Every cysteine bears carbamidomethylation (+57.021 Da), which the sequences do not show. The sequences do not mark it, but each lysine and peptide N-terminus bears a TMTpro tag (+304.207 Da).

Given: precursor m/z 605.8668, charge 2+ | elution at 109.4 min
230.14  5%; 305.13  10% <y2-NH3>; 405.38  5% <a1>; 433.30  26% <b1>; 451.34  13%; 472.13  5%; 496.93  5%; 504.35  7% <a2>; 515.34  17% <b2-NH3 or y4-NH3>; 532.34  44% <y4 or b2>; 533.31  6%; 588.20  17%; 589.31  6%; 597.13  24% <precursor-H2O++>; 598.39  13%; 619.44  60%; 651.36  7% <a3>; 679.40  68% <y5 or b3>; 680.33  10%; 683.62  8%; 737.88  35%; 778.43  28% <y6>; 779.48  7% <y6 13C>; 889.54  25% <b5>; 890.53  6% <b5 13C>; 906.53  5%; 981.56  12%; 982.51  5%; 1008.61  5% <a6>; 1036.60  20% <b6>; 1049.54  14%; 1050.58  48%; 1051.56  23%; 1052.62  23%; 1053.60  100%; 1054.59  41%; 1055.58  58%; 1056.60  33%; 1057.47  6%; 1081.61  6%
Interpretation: QVFPLFR
Confidence: very strong
Elemental formula: C53[13C]7H92N12[15N]2O12 | Theoretical neutral mass: 1209.7195 Da | Precursor error: -0.3 ppm | Bond coverage: 3 of 6 | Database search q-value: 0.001 | Protein: Nonsense-mediated mRNA decay factor SMG8 (SMG8, Q8ND04) | Location: 75-81 | Organism: Homo sapiens | Precursor neutral mass: 1209.719 Da

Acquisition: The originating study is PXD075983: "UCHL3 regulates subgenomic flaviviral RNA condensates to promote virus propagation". The biological material was derived from Homo sapiens. Sample details: strain: HEK293; material: streptavidin pulldown of cell lysate; extract: biotinylated proteins (BASU proximity labelling, streptavidin enrichment); mixed conditions: ZIKV sfRNA-BoxB or control RNA motif, Zika virus or mock infection. The digestion used trypsin. For these measurements the instrument was Q Exactive HF and fragmentation was done by CID. Expect fragment mass errors of up to 0.5 m/z.